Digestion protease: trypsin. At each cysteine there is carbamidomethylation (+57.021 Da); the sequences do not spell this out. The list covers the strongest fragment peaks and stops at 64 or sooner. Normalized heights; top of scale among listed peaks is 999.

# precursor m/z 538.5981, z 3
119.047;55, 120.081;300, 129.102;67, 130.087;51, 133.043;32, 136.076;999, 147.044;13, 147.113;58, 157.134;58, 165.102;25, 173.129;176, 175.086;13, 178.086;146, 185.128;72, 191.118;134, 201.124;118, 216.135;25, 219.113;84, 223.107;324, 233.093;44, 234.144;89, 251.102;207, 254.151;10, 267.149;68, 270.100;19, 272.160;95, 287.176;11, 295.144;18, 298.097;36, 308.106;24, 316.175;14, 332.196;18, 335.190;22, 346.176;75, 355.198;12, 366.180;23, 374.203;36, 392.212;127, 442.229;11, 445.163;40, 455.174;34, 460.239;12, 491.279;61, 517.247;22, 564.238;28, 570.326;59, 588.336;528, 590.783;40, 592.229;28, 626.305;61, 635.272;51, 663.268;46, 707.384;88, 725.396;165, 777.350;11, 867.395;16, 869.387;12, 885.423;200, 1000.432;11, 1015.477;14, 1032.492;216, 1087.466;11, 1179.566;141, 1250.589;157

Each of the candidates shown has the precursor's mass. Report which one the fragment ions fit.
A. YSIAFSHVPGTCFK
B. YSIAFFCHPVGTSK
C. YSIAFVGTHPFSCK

Option B, YSIAFFCHPVGTSK. Matched b and y ions: 5 for A, 12 for B and 5 for C.

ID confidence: 99%
What each peak is:
- 120.081: immonium F
- 129.102: y1-H2O
- 130.087: y1-NH3
- 133.043: immonium C(cam)
- 136.076: immonium Y
- 147.113: y1
- 157.134: int IA-CO
- 173.129: int SI-CO
- 185.128: int IA
- 191.118: int AF-CO
- 201.124: int SI
- 216.135: y2-H2O
- 219.113: int AF
- 223.107: a2
- 233.093: b2-H2O
- 234.144: y2
- 251.102: b2
- 254.151: int PVG
- 267.149: int FF-CO
- 270.100: int CH-CO
- 272.160: int SIA
- 295.144: int FF
- 298.097: int CH
- 308.106: int FC
- 332.196: int IAF
- 335.190: y3
- 346.176: b3-H2O
- 355.198: int PVGT
- 366.180: int AFF
- 374.203: y4-H2O
- 392.212: y4
- 442.229: int PVGTS
- 445.163: int FCH
- 455.174: int FFC
- 491.279: y5
- 570.326: y6-H2O
- 588.336: y6
- 592.229: int FFCH
- 707.384: y7-H2O
- 725.396: y7
- 885.423: y8
- 1015.477: y9-NH3
- 1032.492: y9
- 1179.566: y10
- 1250.589: y11